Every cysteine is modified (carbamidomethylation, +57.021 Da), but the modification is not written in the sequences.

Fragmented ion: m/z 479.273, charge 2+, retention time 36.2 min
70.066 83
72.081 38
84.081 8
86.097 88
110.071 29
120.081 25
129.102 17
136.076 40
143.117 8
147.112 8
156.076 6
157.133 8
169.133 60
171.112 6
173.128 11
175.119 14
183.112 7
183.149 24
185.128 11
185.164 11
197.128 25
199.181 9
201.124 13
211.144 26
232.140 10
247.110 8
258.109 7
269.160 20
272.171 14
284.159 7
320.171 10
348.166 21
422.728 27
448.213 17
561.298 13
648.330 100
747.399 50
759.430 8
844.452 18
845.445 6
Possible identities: {"LPVSLSEGR": "99%"}
Modified residues: none | Calculated mass: 956.5291 Da | Bonds covered: 7 of 8 | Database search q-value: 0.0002 | From protein: IgGFc-binding protein (FCGBP, Q9Y6R7) | Protein positions: 559-567 | Taxon: Homo sapiens
Annotation: immonium P at 70.07, immonium V at 72.08, immonium L/I at 86.10, int(PV-CO) at 169.13, int(SL-CO) at 173.13, y1 at 175.12, int(SL-H2O) at 183.11, a2 at 183.15, int(PV) at 197.13, int(SL) at 201.12, b2 at 211.14, y2 at 232.14, int(PVS) at 284.16, y8^2+ at 422.73, y4 at 448.21, y5 at 561.30, y6 at 648.33, y7 at 747.40, y8 at 844.45

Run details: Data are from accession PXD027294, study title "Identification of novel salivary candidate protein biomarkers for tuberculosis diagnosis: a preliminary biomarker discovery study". Taxon: Homo sapiens. The sample: material: saliva. The proteins had been digested by trypsin. MS2 spectra: HCD, acquired on Q Exactive.